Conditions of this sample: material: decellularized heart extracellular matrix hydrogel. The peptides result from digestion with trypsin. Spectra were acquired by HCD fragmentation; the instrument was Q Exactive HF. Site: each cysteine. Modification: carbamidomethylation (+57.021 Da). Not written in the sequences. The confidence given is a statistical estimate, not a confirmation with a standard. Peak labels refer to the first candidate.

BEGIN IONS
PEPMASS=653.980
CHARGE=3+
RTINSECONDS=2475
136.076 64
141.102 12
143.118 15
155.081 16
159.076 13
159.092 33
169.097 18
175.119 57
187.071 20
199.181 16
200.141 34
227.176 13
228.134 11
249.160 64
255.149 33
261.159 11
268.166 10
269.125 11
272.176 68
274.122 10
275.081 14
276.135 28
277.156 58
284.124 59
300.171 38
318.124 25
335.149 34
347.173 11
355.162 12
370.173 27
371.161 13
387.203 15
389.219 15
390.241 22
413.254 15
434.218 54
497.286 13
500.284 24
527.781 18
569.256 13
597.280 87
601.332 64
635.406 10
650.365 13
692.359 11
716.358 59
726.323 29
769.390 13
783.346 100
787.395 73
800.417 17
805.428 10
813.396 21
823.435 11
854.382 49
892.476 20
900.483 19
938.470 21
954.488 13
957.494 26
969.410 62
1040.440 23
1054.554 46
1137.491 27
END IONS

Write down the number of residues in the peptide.
17 residues in total.

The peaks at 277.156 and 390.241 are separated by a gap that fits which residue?
The gap equals 113.085 and corresponds to leucine or isoleucine (L/I), which has a residue mass of 113.084.

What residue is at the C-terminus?
Residue: arginine (R).

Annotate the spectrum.
| m/z | ion |
|---|---|
| 136.08 | imm(Y) |
| 141.10 | int PA-CO |
| 159.08 | int AS |
| 169.10 | int PA |
| 175.12 | y1 |
| 187.07 | int AD |
| 249.16 | a2 |
| 261.16 | int IF |
| 276.14 | int FQ |
| 277.16 | b2 |
| 284.12 | int PAD |
| 318.12 | y2-NH3 |
| 335.15 | y2 |
| 347.17 | int FQA |
| 355.16 | int PADA |
| 389.22 | int IFQ |
| 390.24 | b3 |
| 434.22 | y3 |
| 569.26 | y10(2+) |
| 597.28 | y4 |
| 726.32 | y5 |
| 783.35 | y6 |
| 805.43 | b7-H2O |
| 823.44 | b7 |
| 854.38 | y7 |
| 969.41 | y8 |
| 1040.44 | y9 |
| 1137.49 | y10 |

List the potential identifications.
#1 LYIFQASPADAGEYVCR: high

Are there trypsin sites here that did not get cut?
Zero missed sites.

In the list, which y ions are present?
y1, y2, y3, y4, y5, y6, y7, y8, y9 and y10.

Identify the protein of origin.
Basement membrane-specific heparan sulfate proteoglycan core protein (A0A481BCW8), residues 2310 to 2326 (shared; other genes: 8).

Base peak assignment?
m/z 783.346 is due to y6, that is, the last 6 residues (GEYVCR), charge 1+.